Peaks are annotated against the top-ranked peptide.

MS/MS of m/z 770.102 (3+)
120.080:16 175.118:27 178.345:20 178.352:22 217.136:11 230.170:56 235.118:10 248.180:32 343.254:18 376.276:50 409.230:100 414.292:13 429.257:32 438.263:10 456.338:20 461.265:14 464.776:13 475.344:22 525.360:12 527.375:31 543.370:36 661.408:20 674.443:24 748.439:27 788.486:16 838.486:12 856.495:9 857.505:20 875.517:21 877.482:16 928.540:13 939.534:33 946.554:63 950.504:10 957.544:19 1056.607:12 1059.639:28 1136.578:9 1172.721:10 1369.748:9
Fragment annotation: 120.080 [immonium F], 230.170 [cleaved tag], 343.254 [b1], 376.276 [y1], 414.292 [b2], 475.344 [y2], 527.375 [b3], 661.408 [y4], 674.443 [b4], 748.439 [y5], 788.486 [b5], 857.505 [b6-H2O], 875.517 [b6], 877.482 [y6], 928.540 [b7-H2O], 946.554 [b7], 1059.639 [b8], 1136.578 [y8], 1172.721 [b9]
Best match: [TMT6plex]-LALFNSAILMQESGEVK[TMT6plex]
Estimated probability: 99%
Mods: a TMT 6/10/11-plex tag on the N-terminus and a TMT 6/10/11-plex tag on K17
Molecular formula: C98[13C]8H176N22[15N]2O30S
Monoisotopic mass: 2307.2914 Da
Bond coverage: 14 of 16
From protein: Protein O-mannosyl-transferase TMTC3 (Tmtc3, Q8BRH0)
Protein positions: 637-653
Neutral mass: 2307.284 Da

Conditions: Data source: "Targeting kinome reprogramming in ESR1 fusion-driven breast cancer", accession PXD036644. The study covers Homo sapiens and Mus musculus. Sample conditions: material: patient-derived xenograft tumor; clinical group: ER-positive breast cancer; fraction: 05. The peptides result from digestion with trypsin. Instrument: LTQ Orbitrap (fragmentation by HCD).